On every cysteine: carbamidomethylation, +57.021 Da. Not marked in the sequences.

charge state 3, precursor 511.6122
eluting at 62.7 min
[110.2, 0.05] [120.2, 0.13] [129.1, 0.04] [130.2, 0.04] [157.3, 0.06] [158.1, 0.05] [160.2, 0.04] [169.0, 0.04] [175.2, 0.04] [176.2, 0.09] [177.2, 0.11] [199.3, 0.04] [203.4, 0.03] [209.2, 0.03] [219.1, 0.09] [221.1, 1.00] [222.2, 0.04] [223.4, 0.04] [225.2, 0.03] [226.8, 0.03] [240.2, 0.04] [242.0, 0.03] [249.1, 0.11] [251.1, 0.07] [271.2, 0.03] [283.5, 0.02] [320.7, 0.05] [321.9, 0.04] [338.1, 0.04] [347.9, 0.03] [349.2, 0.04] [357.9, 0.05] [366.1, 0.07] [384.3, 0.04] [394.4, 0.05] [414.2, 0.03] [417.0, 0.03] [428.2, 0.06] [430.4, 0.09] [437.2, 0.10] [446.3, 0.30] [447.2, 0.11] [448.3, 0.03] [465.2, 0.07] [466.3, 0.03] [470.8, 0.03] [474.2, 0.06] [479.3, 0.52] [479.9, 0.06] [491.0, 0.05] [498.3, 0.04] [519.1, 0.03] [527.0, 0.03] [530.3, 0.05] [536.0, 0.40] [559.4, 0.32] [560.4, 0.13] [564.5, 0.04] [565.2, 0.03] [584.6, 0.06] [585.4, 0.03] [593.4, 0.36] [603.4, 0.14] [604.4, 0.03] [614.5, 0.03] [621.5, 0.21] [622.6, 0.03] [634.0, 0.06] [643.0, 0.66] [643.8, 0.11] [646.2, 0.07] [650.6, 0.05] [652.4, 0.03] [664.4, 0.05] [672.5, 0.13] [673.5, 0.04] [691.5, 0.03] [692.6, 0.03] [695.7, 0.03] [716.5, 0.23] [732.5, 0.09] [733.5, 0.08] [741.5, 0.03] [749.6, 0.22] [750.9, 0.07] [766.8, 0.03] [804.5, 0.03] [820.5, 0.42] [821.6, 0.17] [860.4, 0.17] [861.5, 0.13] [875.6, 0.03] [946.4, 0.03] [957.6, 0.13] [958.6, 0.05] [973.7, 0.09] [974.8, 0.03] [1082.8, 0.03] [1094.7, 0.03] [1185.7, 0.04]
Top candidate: TFVDLHAQGLIYR [firm, 99%]
Mods: none
Chemical formula: C71H109N19O19
Monoisotopic mass: 1531.8147 Da
Error: +0.0 ppm
Matched intensity: 56%
Bond coverage: 11 of 12
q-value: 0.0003
Observed mass: 1531.815 Da
Order not shown by the fragments: none
Assignments: imm. F (120.2), y1 (175.2), a2 (221.1), b2 (249.1), y2 (338.1), b4-NH3 (446.3), b4-NH3+i (447.2), y8²⁺ (479.3), y9²⁺ (536.0), y4 (564.5), y10²⁺ (593.4), y5-H2O (603.4), y5 (621.5), y5+i (622.6), y11²⁺ (643.0), y12²⁺ (716.5), y6-NH3 (732.5), y6 (749.6), y7 (820.5), y7+i (821.6), y8 (957.6), y8+i (958.6), y10 (1185.7)

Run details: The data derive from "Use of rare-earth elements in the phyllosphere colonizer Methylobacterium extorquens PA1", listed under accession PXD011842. Sample organism: Methylorubrum extorquens PA1. Sample conditions: strain: PA1; material: bacterial cells. Proteins were proteolysed with trypsin. Mass spectrometer Orbitrap Fusion, fragmentation HCD. Fragments were measured at unit resolution, so match them within 0.5 m/z.